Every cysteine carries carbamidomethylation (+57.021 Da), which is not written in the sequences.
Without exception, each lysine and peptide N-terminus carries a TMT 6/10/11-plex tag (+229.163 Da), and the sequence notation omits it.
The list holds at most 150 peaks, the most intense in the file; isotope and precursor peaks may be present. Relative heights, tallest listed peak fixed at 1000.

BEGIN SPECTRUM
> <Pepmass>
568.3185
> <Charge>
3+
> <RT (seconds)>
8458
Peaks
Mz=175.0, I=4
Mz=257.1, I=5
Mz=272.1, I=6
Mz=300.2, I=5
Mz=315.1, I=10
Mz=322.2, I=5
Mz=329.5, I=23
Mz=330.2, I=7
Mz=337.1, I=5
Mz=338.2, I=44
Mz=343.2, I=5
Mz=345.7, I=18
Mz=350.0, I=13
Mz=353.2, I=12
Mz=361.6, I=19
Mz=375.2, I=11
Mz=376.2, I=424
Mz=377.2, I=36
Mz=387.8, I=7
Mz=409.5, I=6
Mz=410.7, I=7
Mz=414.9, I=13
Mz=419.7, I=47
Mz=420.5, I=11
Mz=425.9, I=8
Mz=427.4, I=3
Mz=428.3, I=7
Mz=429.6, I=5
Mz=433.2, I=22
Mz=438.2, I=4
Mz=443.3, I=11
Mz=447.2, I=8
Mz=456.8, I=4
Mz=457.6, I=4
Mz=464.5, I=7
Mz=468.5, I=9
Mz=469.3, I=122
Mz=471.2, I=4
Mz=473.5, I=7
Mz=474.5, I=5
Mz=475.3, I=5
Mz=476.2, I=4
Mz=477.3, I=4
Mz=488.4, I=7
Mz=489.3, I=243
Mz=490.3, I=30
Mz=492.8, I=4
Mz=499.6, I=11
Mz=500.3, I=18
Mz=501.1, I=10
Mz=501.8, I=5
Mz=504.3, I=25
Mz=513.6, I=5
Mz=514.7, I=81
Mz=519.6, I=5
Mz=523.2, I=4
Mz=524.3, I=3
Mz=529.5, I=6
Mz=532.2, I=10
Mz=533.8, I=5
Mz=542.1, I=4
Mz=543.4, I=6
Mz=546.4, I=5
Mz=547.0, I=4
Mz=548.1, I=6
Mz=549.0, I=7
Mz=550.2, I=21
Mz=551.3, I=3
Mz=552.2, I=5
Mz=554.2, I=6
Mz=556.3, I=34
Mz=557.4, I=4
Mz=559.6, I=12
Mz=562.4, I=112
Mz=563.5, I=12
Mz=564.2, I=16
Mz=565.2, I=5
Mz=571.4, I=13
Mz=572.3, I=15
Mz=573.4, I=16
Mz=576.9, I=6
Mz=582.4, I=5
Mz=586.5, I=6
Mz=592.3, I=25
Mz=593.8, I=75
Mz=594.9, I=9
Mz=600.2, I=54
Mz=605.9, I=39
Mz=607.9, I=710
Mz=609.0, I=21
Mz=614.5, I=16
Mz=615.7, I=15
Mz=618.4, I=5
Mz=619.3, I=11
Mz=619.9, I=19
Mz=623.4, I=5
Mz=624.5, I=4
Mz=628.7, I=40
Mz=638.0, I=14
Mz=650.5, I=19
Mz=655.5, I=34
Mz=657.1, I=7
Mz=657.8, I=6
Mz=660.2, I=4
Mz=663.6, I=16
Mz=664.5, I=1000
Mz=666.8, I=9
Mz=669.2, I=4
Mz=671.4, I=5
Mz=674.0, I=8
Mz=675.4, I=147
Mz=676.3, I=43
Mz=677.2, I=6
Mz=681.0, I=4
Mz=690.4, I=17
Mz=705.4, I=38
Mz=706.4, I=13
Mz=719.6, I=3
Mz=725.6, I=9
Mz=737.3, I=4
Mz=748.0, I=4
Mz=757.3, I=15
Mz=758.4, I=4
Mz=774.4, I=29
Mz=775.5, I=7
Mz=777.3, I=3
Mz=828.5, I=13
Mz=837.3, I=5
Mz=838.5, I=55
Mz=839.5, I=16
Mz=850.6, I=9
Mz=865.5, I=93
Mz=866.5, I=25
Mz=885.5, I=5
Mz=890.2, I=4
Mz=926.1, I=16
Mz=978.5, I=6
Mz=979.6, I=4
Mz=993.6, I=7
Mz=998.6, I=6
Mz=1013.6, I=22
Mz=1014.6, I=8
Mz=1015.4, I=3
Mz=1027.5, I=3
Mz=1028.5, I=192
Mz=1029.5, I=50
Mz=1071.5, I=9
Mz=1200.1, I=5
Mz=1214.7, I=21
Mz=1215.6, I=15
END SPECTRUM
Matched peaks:
m/z 338.2: y3++
m/z 376.2: y1+
m/z 377.2: y1+ iso1
m/z 419.7: y4++
m/z 433.2: b5++
m/z 489.3: y2+
m/z 490.3: y2+ iso1
m/z 514.7: b6++
m/z 556.3: y6++
m/z 562.4: precursor-H2O+++
m/z 592.3: b3+
m/z 607.9: b7++
m/z 664.5: b8++
m/z 675.4: y3+
m/z 676.3: y3+ iso1
m/z 705.4: b4+
m/z 706.4: b4+ iso1
m/z 838.5: y4+
m/z 839.5: y4+ iso1
m/z 865.5: b5+
m/z 866.5: b5+ iso1
m/z 1028.5: b6+
m/z 1029.5: b6+ iso1
m/z 1214.7: b7+
m/z 1215.6: b7+ iso1
What it could be: {"YAQICYWIK": 0.99}
PTMs: only the fixed ones
Elemental formula: C76[13C]8H125N15[15N]2O18S
Precursor error: +1.1 ppm
Share of listed intensity explained: 72%
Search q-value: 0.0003
Measured neutral mass: 1701.934 Da
Order taken from the database: Y1-Q3

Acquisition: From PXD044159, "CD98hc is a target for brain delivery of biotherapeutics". Organism(s): Homo sapiens. Protease used: trypsin. Mass spectrometer: Orbitrap Fusion. Fragmentation method: CID. MS2 resolution: low (0.5 m/z tolerance).